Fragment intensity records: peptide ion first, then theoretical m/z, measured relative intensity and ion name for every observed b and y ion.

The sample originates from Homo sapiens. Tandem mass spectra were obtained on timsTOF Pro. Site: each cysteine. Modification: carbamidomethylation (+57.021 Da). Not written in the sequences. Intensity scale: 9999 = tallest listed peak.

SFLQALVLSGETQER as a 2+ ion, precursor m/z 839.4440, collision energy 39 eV
432.220 (2423) = y3;
476.250 (4812) = b4;
533.268 (4333) = y4;
547.287 (5082) = b5;
660.372 (3310) = b6;
662.310 (2252) = y5;
719.332 (9999) = y6;
759.440 (2014) = b7;
806.364 (4299) = y7;
919.448 (3037) = y8;
959.556 (1501) = b9;
1018.516 (3071) = y9;
1131.600 (1980) = y10;
1202.638 (887) = y11;
1330.696 (1433) = y12

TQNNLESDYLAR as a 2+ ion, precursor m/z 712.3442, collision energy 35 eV
359.240 (4021) = y3;
458.199 (9999) = b4;
522.303 (5053) = y4;
571.283 (4238) = b5;
637.330 (4946) = y5;
724.362 (6249) = y6;
853.405 (7987) = y7;
966.489 (5053) = y8;
1080.532 (3640) = y9;
1178.532 (2119) = b10;
1194.575 (6630) = y10

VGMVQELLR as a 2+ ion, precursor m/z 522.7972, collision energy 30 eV
288.138 (3750) = b3;
288.203 (7363) = y2;
401.287 (3103) = y3;
530.330 (1991) = y4;
658.388 (9999) = y5;
757.457 (3935) = y6;
888.497 (2824) = y7;
945.519 (4675) = y8

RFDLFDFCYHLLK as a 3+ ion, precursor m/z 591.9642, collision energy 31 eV
260.197 (4272) = y2;
373.281 (3955) = y3;
419.204 (2409) = b3;
510.340 (409) = y4;
532.288 (6635) = b4;
548.268 (8774) = y8++;
673.403 (9999) = y5;
679.356 (2863) = b5;
701.306 (7997) = b10++;
757.848 (6816) = b11++;
794.383 (4091) = b6;
833.434 (2636) = y6;
941.452 (5820) = b7;
980.502 (6088) = y7;
1264.546 (1590) = b9

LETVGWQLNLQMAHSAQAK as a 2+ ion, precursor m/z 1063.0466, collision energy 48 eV
504.278 (8319) = y5;
641.337 (3283) = y6;
686.351 (5180) = b6;
712.374 (3576) = y7;
814.409 (9999) = b7;
843.414 (1898) = y8;
927.493 (3869) = b8;
971.473 (4233) = y9;
1084.557 (2043) = y10;
1198.600 (8173) = y11;
1311.684 (3650) = y12;
1439.742 (3213) = y13;
1621.816 (1606) = b14;
1682.843 (2263) = y15

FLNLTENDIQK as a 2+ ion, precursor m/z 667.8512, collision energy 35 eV
261.160 (5908) = b2;
375.203 (3247) = b3;
388.255 (4350) = y3;
617.325 (9999) = y5;
746.368 (5712) = y6;
847.416 (5971) = y7;
960.500 (4675) = y8;
1074.543 (4350) = y9

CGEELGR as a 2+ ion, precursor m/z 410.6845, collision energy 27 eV
345.224 (6762) = y3;
474.267 (9999) = y4;
476.145 (4260) = b4;
603.310 (6933) = y5;
660.331 (7841) = y6

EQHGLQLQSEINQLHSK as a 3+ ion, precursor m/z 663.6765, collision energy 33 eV
371.204 (5766) = y3;
395.167 (4550) = b3;
403.711 (5712) = b7++;
420.240 (7987) = y7++;
452.189 (529) = b4;
467.741 (6030) = b8++;
484.288 (3440) = y4;
528.278 (4126) = y9++;
565.273 (7406) = b5;
575.778 (5556) = b10++;
612.346 (1852) = y5;
648.849 (2539) = y11++;
693.331 (4443) = b6;
712.878 (6879) = y12++;
726.389 (9999) = y6;
753.371 (4021) = b13++;
806.416 (4392) = b7;
839.473 (2751) = y7;
934.474 (1058) = b8;
968.516 (5395) = y8;
1055.548 (7143) = y9;
1150.549 (5292) = b10;
1183.607 (3545) = y10;
1377.676 (3015) = b12

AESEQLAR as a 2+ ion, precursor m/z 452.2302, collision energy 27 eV
246.156 (7411) = y2;
359.240 (5864) = y3;
417.162 (6376) = b4;
487.299 (9999) = y4;
616.341 (7182) = y5;
703.373 (5229) = y6;
832.416 (4541) = y7

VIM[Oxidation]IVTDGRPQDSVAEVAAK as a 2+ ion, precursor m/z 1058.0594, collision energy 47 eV
218.150 (9999) = y2;
473.279 (7802) = b4;
517.298 (6703) = y5;
572.348 (7690) = b5;
774.436 (5053) = y8;
788.422 (6484) = b7

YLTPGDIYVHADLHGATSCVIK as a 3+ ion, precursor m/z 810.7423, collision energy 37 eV
277.155 (9999) = b2;
359.265 (5410) = y3;
378.202 (5956) = b3;
486.750 (2951) = y9++;
519.296 (4206) = y4;
760.388 (5244) = b7;
835.920 (4917) = y15++;
972.493 (4099) = y9;
978.486 (6176) = y18++;
1027.012 (4152) = y19++;
1077.536 (5463) = y20++;
1085.577 (3059) = y10;
1271.641 (3769) = y12;
1408.700 (3989) = y13

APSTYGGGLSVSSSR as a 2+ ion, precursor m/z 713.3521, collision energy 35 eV
357.177 (6088) = b4;
535.283 (3630) = y5;
622.315 (1676) = y6;
691.305 (5195) = b8;
792.421 (4973) = y8;
849.442 (4023) = y9;
906.464 (9999) = y10;
1069.527 (3127) = y11;
1170.575 (2793) = y12;
1257.607 (4245) = y13

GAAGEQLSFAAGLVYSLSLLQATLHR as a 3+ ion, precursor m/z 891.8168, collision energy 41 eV
312.178 (5454) = y2;
386.167 (9999) = b5;
514.226 (5756) = b6;
519.806 (6181) = y9++;
526.310 (4243) = y4;
597.347 (4243) = y5;
619.864 (5576) = y11++;
627.310 (4726) = b7;
714.342 (3818) = b8;
725.405 (6484) = y6;
835.983 (5634) = y15++;
838.489 (5209) = y7;
907.020 (8725) = y17++;
932.447 (5273) = b10;
951.573 (5756) = y8;
1003.484 (1878) = b11;
1024.070 (6850) = y19++;
1038.605 (2727) = y9;
1080.612 (4121) = y20++;
1144.642 (606) = y21++;
1151.690 (3818) = y10;
1237.674 (7270) = y23++;
1238.722 (3879) = y11;
1272.658 (3999) = b14;
1401.785 (3818) = y12

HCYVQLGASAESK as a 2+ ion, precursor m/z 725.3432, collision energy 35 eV
298.097 (9999) = b2;
363.187 (2802) = y3;
434.225 (7382) = y4;
461.160 (8505) = b3;
560.229 (8412) = b4;
592.294 (5981) = y6;
649.315 (5141) = y7;
688.287 (6166) = b5;
762.399 (9906) = y8;
801.371 (5703) = b6;
890.458 (8315) = y9;
1152.589 (5141) = y11;
1216.542 (8969) = b11